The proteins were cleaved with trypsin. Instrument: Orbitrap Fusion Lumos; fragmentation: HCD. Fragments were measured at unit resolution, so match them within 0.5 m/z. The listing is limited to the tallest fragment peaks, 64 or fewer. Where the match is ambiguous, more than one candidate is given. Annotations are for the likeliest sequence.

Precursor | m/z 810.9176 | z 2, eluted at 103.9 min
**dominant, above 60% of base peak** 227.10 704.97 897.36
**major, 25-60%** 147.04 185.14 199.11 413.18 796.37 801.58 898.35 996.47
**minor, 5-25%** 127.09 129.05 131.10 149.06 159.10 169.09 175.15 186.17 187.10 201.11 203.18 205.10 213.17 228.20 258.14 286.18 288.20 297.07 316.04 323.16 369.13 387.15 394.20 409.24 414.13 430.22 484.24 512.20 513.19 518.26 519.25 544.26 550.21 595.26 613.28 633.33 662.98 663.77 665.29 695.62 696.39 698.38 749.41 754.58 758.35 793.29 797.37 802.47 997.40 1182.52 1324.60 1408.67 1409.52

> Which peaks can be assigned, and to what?
y(1) +R (175.15); y(2) +I (288.20); y(4) +TE (518.26); y(5) +D (633.33); y(6) +Y (796.37); y(7) +T (897.36); y(8) +V (996.47); y(9) +W (1182.52); y(11) +PE (1408.67); y(11)++ (704.97); y(12)++ +V (754.58); b(2) +IV (213.17); a(2) (185.14); W immonium (159.10); y(4) 13C (519.25); y(6) 13C (797.37); y(7) 13C (898.35); y(8) 13C (997.40); y(11) 13C (1409.52)

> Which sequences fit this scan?
IVPEWVTYDTEIR
Certainty: confident

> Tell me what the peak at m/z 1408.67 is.
At m/z 1408.67 the ion is y(11), which denotes the last 11 residues (PEWVTYDTEIR), charge 1+.

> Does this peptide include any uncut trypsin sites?
No.